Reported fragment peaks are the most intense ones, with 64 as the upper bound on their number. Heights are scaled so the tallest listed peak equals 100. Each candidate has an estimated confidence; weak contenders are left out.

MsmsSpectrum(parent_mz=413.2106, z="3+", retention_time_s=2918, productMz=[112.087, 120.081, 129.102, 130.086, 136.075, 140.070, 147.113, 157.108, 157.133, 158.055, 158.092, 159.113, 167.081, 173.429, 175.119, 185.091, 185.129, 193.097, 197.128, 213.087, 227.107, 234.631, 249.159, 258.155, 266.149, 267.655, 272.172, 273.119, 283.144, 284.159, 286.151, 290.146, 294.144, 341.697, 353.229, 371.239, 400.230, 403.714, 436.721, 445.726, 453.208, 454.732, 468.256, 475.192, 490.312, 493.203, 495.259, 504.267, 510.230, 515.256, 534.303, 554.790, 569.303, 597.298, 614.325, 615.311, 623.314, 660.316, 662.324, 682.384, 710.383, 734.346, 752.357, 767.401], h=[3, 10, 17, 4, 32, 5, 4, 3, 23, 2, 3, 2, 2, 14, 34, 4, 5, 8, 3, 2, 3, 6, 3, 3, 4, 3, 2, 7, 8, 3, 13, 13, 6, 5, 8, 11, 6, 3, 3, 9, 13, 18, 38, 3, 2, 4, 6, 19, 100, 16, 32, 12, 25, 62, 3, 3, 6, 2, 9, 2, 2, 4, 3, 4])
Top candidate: ETVREIGYDR (prob. 0.99)
Modifications: none; Theoretical neutral mass: 1236.6099 Da; Explained intensity: 62%; Bonds covered: 9 of 9
Matched peaks:
- 112.087: immonium R-NH3
- 136.075: immonium Y
- 157.108: y1-H2O
- 158.092: y1-NH3
- 175.119: y1
- 213.087: b2-H2O
- 227.107: y3^2
- 234.631: b4-H2O^2
- 258.155: int(RE-CO)
- 273.119: y2-NH3
- 286.151: int(RE)
- 290.146: y2
- 445.726: y7-H2O^2
- 453.208: y3
- 454.732: y7^2
- 468.256: b4-H2O
- 493.203: y4-NH3
- 495.259: y8-H2O^2
- 504.267: y8^2
- 510.230: y4
- 554.790: y9^2
- 597.298: b5-H2O
- 615.311: b5
- 623.314: y5
- 710.383: b6-H2O
- 734.346: y6-H2O
- 752.357: y6
- 767.401: b7-H2O

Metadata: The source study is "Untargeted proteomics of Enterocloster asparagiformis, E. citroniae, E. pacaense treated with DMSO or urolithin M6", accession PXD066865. Conditions of this sample: material: cell lysate; treatment: vehicle (DMSO); time: 4 h. Protease: trypsin. The mass spectrometer was Orbitrap Fusion.